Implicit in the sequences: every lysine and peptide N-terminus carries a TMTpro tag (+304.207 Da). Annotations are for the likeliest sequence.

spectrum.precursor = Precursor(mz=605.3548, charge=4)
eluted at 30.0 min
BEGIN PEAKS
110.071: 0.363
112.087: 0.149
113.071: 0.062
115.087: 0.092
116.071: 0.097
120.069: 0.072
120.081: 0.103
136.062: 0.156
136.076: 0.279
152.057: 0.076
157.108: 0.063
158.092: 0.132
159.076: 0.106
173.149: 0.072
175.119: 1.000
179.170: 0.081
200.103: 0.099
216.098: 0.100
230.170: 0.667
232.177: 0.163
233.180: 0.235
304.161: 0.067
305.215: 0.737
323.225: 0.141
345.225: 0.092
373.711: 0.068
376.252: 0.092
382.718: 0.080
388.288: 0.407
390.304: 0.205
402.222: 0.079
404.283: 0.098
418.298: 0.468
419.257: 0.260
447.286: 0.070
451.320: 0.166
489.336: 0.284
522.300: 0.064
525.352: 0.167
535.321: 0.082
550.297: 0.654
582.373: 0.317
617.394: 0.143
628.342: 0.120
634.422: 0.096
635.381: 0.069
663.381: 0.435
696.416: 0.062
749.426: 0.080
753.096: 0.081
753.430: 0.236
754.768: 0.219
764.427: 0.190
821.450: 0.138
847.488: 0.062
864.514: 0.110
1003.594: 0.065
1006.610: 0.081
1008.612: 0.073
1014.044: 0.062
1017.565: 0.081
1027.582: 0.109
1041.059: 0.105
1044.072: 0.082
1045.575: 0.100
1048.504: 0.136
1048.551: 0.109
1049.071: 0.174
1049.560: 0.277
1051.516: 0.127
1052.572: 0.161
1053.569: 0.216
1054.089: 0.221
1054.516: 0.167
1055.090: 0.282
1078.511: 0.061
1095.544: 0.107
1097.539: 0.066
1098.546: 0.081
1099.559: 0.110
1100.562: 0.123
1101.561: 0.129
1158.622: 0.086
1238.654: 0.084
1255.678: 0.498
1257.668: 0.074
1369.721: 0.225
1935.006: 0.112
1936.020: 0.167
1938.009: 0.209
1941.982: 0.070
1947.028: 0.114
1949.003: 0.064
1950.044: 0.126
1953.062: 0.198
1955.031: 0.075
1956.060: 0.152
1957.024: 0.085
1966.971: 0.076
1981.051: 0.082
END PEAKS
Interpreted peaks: 175.119 y1; 305.215 cleaved tag; 1255.678 y7; 418.298 b1; 582.373 b5^2+; 489.336 b2; 136.076 imm(Y); 1369.721 y8; 390.304 a1; 525.352 b4^2+; 112.087 imm(R-NH3); 617.394 b3; 158.092 y1-NH3; 628.342 y7^2+; 864.514 y4; 1027.582 y5; 1158.622 y6; 1238.654 y7-NH3; 304.161 y2; 157.108 y1-H2O; 696.416 b7^2+; 847.488 y4-NH3
Call: LAQKNPMYQKER [0.99]
Modified residues: only the fixed ones
Formula: C89[13C]21H183N23[15N]6O28S
Monoisotopic mass: 2417.4035 Da
Precursor mass error: -5.5 ppm
Intensity explained: 32%
Bonds covered: 10 of 11
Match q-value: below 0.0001
Protein: Splicing factor, proline- and glutamine-rich (SFPQ, P23246)
Residues: 463-474

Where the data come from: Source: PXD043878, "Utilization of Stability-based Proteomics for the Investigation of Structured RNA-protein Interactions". The material is from Homo sapiens. Recorded for this sample: strain: LNCaP; material: nuclear lysate. The peptides result from digestion with trypsin. Fragmentation was carried out by HCD, with Orbitrap Exploris 480 as the instrument.